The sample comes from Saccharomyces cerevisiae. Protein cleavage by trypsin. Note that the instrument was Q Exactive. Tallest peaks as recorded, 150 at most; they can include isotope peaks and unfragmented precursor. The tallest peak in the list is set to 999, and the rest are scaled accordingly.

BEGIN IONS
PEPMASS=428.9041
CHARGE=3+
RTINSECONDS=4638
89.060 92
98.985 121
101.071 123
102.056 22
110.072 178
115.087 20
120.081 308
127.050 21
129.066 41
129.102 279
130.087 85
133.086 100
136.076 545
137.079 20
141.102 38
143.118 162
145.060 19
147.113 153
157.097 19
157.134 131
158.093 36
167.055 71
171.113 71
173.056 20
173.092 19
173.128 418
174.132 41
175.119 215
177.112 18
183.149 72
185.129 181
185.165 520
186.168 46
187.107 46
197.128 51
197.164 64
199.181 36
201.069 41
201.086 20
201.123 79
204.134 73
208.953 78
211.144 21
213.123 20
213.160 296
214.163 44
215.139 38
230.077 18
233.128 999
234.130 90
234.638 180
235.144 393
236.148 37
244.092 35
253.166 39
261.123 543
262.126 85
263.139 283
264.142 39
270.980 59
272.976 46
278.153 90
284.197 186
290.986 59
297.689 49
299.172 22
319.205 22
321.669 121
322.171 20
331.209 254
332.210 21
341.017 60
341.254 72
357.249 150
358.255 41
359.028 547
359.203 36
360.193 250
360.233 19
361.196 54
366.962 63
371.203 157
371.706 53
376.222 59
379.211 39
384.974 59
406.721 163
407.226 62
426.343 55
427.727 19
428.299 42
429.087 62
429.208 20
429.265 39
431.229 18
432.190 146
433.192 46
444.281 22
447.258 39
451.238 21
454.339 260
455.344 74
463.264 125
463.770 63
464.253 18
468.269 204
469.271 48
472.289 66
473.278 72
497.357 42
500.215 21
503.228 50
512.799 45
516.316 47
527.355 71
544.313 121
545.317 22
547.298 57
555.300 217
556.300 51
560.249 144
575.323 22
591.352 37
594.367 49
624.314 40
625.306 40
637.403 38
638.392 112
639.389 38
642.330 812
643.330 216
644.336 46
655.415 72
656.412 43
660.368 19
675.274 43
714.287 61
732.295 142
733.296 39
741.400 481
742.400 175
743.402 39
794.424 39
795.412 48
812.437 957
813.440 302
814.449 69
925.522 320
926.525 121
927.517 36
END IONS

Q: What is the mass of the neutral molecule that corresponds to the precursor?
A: The expression (m/z − 1.00728) × 3 evaluates to 1283.690 Da.

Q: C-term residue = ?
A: R, that is, arginine.

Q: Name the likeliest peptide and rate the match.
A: PYVIAVSSHGVR - fairly high, 90%

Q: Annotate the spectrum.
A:
110.07,immonium H
129.10,internal GV-CO
136.08,immonium Y
137.08,immonium Y isotope
143.12,internal AV-CO
157.10,internal GV
157.13,internal IA-CO
158.09,y1-NH3
171.11,internal AV
175.12,y1
185.13,internal IA
185.17,internal VI-CO
186.17,internal VI-CO isotope
187.11,internal VS
213.16,internal VI
214.16,internal VI isotope
233.13,a2
234.13,a2 isotope
234.64,y4++
235.14,internal YV-CO
236.15,internal YV-CO isotope
261.12,b2
262.13,b2 isotope
263.14,internal YV
264.14,internal YV isotope
278.15,y5++
284.20,internal VIA
321.67,y6++
322.17,y6++ isotope
331.21,y3
332.21,y3 isotope
360.19,b3
361.20,b3 isotope
371.20,y7++
371.71,y7++ isotope
376.22,internal YVI
406.72,y8++
407.23,y8++ isotope
447.26,internal YVIA
451.24,y4-NH3
463.26,y9++
463.77,y9++ isotope
468.27,y4
469.27,y4 isotope
473.28,b4
512.80,y10++
516.32,a5
544.31,b5
545.32,b5 isotope
555.30,y5
556.30,y5 isotope
625.31,y6-NH3
642.33,y6
643.33,y6 isotope
644.34,y6 2nd isotope
741.40,y7
742.40,y7 isotope
743.40,y7 2nd isotope
794.42,y8-H2O
795.41,y8-NH3
812.44,y8
813.44,y8 isotope
814.45,y8 2nd isotope
925.52,y9
926.53,y9 isotope

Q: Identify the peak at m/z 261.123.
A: m/z 261.123: b2, the first 2 residues (PY), charge 1+.

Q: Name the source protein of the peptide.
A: High-affinity glutamine permease (GNP1, P48813), residues 420 to 431.

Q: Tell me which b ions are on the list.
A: b2, b3, b4 and b5.

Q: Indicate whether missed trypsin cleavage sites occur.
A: Zero.